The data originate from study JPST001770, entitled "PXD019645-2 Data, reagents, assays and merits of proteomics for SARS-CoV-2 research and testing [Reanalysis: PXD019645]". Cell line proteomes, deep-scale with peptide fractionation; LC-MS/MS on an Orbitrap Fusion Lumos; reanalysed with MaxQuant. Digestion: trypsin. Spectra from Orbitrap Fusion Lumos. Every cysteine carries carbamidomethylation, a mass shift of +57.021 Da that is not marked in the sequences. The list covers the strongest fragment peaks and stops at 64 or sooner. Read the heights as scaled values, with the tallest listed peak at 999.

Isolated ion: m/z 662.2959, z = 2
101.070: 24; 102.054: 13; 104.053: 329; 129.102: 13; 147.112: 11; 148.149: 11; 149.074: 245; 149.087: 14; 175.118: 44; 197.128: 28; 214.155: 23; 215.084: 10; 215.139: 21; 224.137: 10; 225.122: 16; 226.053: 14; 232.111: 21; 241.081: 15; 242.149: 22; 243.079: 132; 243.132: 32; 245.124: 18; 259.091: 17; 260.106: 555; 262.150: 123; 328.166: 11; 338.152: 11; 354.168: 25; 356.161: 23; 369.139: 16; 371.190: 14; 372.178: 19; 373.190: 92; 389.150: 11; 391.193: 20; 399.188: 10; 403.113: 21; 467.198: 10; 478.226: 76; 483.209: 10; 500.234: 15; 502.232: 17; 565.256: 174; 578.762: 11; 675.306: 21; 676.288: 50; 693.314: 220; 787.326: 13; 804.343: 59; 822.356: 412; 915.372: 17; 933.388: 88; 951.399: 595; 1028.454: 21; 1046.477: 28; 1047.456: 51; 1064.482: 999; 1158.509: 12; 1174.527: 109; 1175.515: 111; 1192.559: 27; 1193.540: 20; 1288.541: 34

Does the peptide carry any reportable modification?
No, nothing to report.

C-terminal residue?
Arginine, symbol R.

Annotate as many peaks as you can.
175.118: y1+ +R; 262.150: y2+ +S; 391.193: y3+ +E; 478.226: y4+ +S; 565.256: y5+ +S; 693.314: y6+ +Q; 822.356: y7+ +E; 951.399: y8+ +E; 1064.482: y9+ +L; 260.106: b2+ +MQ; 373.190: b3+ +L; 502.232: b4+ +E; 933.388: b8+; 245.124: y2-NH3+; 675.306: y6-H2O+; 676.288: y6-NH3+; 338.152: y6-H2O++; 804.343: y7-H2O+; 467.198: y8-H2O++; 1046.477: y9-H2O+; 1047.456: y9-NH3+; 1174.527: y10-H2O+; 1175.515: y10-NH3+; 243.079: b2-NH3+; 356.161: b3-NH3+; 232.111: a2+; 214.155: internal-QL-CO; 215.139: internal-LE-CO; 225.122: internal-LE-H2O; 241.081: internal-EE-H2O; 242.149: internal-QL; 243.132: internal-LE; 259.091: internal-EE; 354.168: internal-LEE-H2O; 371.190: internal-QLE; 372.178: internal-LEE; 500.234: internal-QLEE; 101.070: imm. Q; 102.054: imm. E; 104.053: imm. M

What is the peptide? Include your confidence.
MQLEEQSSESR (prob. 99%)

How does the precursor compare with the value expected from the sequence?
Compared with the calculated m/z (662.2959), the error amounts to 0.0 ppm.

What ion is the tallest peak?
m/z 1064.482, ion y9+, the last 9 residues (LEEQSSESR), charge 1+.